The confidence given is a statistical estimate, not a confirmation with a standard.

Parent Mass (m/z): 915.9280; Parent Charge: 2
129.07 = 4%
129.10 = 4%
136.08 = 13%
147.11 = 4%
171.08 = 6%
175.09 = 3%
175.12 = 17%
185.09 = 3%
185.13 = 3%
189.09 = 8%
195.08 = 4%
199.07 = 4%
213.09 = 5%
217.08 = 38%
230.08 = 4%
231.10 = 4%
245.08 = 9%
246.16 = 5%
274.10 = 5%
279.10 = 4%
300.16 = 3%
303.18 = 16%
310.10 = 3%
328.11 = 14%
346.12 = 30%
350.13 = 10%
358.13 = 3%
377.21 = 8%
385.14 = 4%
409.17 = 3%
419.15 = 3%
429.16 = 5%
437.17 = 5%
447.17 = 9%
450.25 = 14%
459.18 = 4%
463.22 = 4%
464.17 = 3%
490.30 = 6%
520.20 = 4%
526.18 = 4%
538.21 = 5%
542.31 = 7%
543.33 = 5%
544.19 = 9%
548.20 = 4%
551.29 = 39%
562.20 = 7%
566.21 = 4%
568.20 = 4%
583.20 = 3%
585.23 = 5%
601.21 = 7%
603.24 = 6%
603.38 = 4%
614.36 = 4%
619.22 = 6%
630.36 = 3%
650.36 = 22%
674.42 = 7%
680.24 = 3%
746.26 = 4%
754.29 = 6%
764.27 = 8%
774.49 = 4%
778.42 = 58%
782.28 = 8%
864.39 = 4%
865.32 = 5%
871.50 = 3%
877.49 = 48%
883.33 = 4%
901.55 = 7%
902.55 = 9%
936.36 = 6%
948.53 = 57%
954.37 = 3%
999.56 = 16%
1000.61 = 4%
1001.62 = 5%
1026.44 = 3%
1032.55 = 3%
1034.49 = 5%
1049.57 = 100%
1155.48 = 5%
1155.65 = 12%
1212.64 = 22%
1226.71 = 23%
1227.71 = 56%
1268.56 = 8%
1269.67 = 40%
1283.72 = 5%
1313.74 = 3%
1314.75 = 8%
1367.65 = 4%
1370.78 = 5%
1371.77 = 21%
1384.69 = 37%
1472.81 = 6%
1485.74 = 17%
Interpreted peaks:
y10	1049.57
y7	778.42
y9	948.53
y8	877.49
y12	1269.67
y5	551.29
b2	217.08
y13	1384.69
b3	346.12
y6	650.36
y11	1212.64
y1	175.12
y14	1485.74
y3	303.18
y4	450.25
b3-H2O	328.11
immonium Y	136.08
internal DE	245.08
b5-H2O	544.19
b4	447.17
a2	189.09
b7-H2O	764.27
b7	782.28
b6-H2O	601.21
b5	562.20
b9-H2O	936.36
a7	754.29
b6	619.22
internal ET-H2O	213.09
b4-H2O	429.16
internal TDG	274.10
internal TDGY	437.17
b8-H2O	865.32
y2	246.16
internal ET	231.10
b2-H2O	199.07
y13-NH3	1367.65
b8	883.33
b9	954.37
y10-NH3	1032.55
Candidate: TDETDGYTAVQVTFGAR
Assignment confidence: confident
Also possible: none in contention
Modifications: none | Molecular formula: C78H119N21O30 | Calculated mass: 1829.8432 Da | Precursor error: -0.9 ppm | Matched intensity: 65% | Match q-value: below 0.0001 | Protein: Large ribosomal subunit protein uL3 (rplC, Q0K619) | Organism: Cupriavidus necator | Neutral mass: 1829.841 Da
Probable second peptide in the scan: GANDTGSPEVQVALLTTR [z=2] - b2 129.07, b4 358.13, y3 377.21, b5 459.18, y4 490.30, b7 603.24, y5 603.38, y6 674.42, y8 901.55, y11 1226.71, y12 1313.74

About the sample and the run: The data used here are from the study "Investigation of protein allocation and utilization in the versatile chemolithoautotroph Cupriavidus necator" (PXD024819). The sample originates from Cupriavidus necator H16. Sample conditions: strain: H16 (DSM 428); genome: GCA_000009285.2; material: whole cells; setting: chemostat steady state; medium: minimal medium, ammonium limitation (fructose carbon source); dilution rate: 0.20 per hour. The protein sample was treated with trypsin for digestion. MS/MS on Q Exactive HF, fragmentation by HCD.